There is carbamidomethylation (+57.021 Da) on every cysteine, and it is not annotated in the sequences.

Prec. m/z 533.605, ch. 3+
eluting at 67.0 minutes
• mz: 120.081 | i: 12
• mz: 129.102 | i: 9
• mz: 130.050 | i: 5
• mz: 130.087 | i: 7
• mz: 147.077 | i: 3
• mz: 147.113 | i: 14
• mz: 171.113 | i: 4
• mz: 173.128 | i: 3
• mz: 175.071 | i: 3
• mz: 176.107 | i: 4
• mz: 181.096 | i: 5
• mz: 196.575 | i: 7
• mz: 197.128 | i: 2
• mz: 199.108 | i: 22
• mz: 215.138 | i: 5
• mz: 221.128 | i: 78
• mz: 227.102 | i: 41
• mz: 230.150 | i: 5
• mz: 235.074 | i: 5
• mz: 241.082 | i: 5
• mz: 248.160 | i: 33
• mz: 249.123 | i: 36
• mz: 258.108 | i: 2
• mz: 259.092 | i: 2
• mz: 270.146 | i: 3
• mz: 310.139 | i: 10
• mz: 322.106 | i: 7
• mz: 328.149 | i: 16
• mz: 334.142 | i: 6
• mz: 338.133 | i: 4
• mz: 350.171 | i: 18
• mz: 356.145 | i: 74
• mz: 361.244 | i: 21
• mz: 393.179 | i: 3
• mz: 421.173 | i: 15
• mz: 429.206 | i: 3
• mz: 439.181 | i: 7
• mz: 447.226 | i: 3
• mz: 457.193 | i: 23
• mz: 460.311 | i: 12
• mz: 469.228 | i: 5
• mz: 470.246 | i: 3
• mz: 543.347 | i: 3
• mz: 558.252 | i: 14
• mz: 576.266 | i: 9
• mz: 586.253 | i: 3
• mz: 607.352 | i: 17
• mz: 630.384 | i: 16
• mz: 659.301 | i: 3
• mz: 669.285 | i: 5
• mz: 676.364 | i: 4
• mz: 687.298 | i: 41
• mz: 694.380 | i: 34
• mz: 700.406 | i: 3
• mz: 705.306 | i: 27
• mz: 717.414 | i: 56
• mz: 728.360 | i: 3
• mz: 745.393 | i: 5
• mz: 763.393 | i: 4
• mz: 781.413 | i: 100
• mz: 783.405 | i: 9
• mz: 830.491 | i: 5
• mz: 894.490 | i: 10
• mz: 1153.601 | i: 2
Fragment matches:
y1: 147.113
y2: 248.160
y3: 361.244
y4: 460.311
y5: 607.352
y6: 694.380
y7: 781.413
y8: 894.490
b2: 249.123
b3: 350.171
b4: 447.226
b5: 576.266
b6: 705.306
y1-H2O: 129.102
y1-NH3: 130.087
y2-H2O: 230.150
y5-CH4SO: 543.347
y6-CH4SO: 630.384
y6-H2O: 676.364
y7-CH4SO: 717.414
y7-H2O: 763.393
y8-CH4SO: 830.491
b5-H2O: 558.252
b6-H2O: 687.298
a2: 221.128
internal-SS-CO: 147.077
internal-TP-CO: 171.113
internal-SS: 175.071
internal-TP-H2O: 181.096
internal-LT-H2O: 197.128
internal-TP: 199.108
internal-LT: 215.138
internal-PE: 227.102
internal-SM[Oxidation]: 235.074
internal-EE-H2O: 241.082
internal-EE: 259.092
internal-TPE-H2O: 310.139
internal-SSM[Oxidation]: 322.106
internal-TPE: 328.149
internal-SM[Oxidation]V: 334.142
internal-PEE-H2O: 338.133
internal-PEE: 356.145
internal-SSM[Oxidation]V: 421.173
internal-TPEE: 457.193
internal-PEEI: 469.228
F immonium: 120.081
Call: TFTPEEISSM[Oxidation]VLTK
Match confidence: confident, 99%
PTMs: oxidation on M10
Theoretical neutral mass: 1597.7909 Da
Share of listed intensity explained: 92%
Protein match: Heat shock protein 70 (SMACR_08900, A0A8S8ZGZ7)
Position in protein: 111-124
Organism: Sordaria macrospora
Order not fixed by the main ion series: T1-F2

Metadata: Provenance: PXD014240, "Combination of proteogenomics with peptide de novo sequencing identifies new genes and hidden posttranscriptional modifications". The sample was taken from Sordaria macrospora. Recorded for this sample: strain: R19027 (wild type); genotype: wild type; genome: PRJNA391581; material: mycelium; time: 7 days; medium: BMM liquid medium; method: trypsin digestion, pH 8. Digestion protease: trypsin.